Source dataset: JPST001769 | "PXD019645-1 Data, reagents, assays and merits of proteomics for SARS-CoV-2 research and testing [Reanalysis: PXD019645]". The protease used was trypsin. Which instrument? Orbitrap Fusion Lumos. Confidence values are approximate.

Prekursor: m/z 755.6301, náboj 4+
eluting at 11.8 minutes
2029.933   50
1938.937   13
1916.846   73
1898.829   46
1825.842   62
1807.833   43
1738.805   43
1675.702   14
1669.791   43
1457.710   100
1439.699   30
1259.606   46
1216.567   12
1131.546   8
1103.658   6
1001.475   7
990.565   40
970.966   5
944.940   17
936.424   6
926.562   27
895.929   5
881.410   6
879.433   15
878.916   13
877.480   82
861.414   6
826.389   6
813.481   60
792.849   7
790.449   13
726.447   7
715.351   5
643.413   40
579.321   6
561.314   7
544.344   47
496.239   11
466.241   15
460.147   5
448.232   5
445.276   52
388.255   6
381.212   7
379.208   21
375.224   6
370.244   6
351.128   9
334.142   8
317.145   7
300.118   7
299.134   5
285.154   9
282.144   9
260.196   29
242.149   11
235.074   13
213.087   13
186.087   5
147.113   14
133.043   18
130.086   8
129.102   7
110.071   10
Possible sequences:
1. IQHSITAQDHQPTPDSC(cam)IISM(ox)VVGQLK (0.99)
Modified residues: carbamidomethylation on C17 and oxidation on M21
Molecular formula: C128H211N37O43S2
Backbone bonds with an ion: 19 of 26
Residues whose order the peaks leave open: I1-Q2, T6-H10, P12-T13, P14-D15
Labelled peaks:
2029.933   50 b18
1938.937   13 ?
1916.846   73 b17
1898.829   46 b17-H2O
1825.842   62 ?
1807.833   43 ?
1738.805   43 b16-H2O
1675.702   14 ?
1669.791   43 b15
1457.710   100 b13
1439.699   30 b13-H2O
1259.606   46 b11
1216.567   12 ?
1131.546   8 b10
1103.658   6 y10
1001.475   7 ?
990.565   40 y9
970.966   5 ?
944.940   17 ?
936.424   6 ?
926.562   27 y9-CH4SO
895.929   5 ?
881.410   6 ?
879.433   15 ?
878.916   13 b16 2+
877.480   82 y8
861.414   6 ?
826.389   6 b15-H2O 2+
813.481   60 y8-CH4SO
792.849   7 ?
790.449   13 y7
726.447   7 y7-CH4SO
715.351   5 ?
643.413   40 y6
579.321   6 b5
561.314   7 b5-H2O
544.344   47 y5
496.239   11 ?
466.241   15 b4
460.147   5 int. PDSC(cam)
448.232   5 b4-H2O
445.276   52 y4
388.255   6 y3
381.212   7 ?
379.208   21 b3
375.224   6 ?
370.244   6 y3-H2O
351.128   9 ?
334.142   8 int. SM(ox)V
317.145   7 ?
300.118   7 int. PDS
299.134   5 ?
285.154   9 int. VGQ
282.144   9 ?
260.196   29 y2
242.149   11 b2
235.074   13 int. SM(ox)
213.087   13 int. PD
186.087   5 int. GQ
147.113   14 y1
133.043   18 immonium C(cam)
130.086   8 y1-NH3
129.102   7 y1-H2O
110.071   10 immonium H